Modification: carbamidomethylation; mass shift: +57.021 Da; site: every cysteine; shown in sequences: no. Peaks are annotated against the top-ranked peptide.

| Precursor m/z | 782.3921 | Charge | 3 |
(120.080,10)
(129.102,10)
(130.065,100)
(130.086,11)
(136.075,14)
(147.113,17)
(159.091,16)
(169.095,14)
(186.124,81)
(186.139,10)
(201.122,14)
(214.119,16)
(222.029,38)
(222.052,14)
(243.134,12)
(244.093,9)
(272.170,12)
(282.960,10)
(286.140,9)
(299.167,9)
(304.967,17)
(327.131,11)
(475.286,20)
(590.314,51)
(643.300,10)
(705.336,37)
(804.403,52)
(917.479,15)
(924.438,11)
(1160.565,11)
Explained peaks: 147.113 [y1], 475.286 [y5], 590.314 [y6], 705.336 [y7], 804.403 [y8], 917.479 [y9], 1160.565 [y11], 214.119 [b2], 643.300 [b6], 129.102 [y1-H2O], 130.086 [y1-NH3], 201.122 [y4-NH3^2+], 924.438 [b9-NH3], 186.124 [a2], 243.134 [int EI], 244.093 [int NE], 299.167 [int NLA]
Proposed peptides:
  NVDSNLANLIMNEIVDN(+0.98)GTAVK	probable
Modified residues: deamidation on N17; Chemical formula: C98H165N27O37S; Species: Mus musculus; Neutral mass: 2344.154 Da

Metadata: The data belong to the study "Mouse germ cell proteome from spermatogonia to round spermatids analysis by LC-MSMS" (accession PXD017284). Material from Mus musculus was analysed. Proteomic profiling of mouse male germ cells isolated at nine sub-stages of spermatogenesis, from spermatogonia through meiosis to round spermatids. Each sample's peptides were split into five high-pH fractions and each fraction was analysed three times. Digestion enzyme: trypsin. The peptide ions were fragmented by HCD; the mass spectrometer was Q Exactive HF.